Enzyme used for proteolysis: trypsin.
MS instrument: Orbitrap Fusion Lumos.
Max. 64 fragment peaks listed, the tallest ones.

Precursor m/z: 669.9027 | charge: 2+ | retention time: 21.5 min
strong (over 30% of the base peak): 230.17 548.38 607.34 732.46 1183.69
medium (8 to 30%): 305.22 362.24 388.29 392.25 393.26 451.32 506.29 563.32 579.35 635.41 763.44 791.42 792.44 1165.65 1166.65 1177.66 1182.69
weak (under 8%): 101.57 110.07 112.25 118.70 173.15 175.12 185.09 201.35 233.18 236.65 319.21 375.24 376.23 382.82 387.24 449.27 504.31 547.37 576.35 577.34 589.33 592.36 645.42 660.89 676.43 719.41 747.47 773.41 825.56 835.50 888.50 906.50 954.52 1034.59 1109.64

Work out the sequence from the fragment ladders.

Charge 2+ and m/z 669.9027 put the neutral mass of the precursor at 1337.791 Da.

Here is the y series, read from the C-terminus and starting from water plus a proton (19.018):
y1 451.32: +432.30 = K(+304.21)
y2 548.38: +97.06 = P
y3 635.41: +87.03 = S
y4 732.46: +97.05 = P
Delta mass, final y ion to intact peptide (MH+): 606.34 = a gap, not read here

Start at 1.007 (a proton) and follow the b series from the N-terminus:
b1 362.24: +361.23 = G with the terminal +304.21
b2 449.27: +87.03 = S
b3 506.29: +57.02 = G
b4 607.34: +101.05 = T
b6 791.42: +184.08 = possibly P + S (order not shown)
The whole peptide (MH+ - H2O) lies 529.37 above the last b ion, matching possibly K(+304.21) + P (order not shown)

We match the spectrum to [+304.2071]-GSGTPSPK[+304.2071], calculated mass 1337.780 Da.

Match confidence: confident, 99%
Fragment ions:
ion	m/z
y1+	451.32
y2+	548.38
y3+	635.41
y4+	732.46
b1+	362.24
b2+	449.27
b3+	506.29
b4+	607.34
b6+	791.42
b4-H2O+	589.33
b6-H2O+	773.41
a4+	579.35
precursor-H2O++	660.89
int(PS)	185.09
whole tag	305.22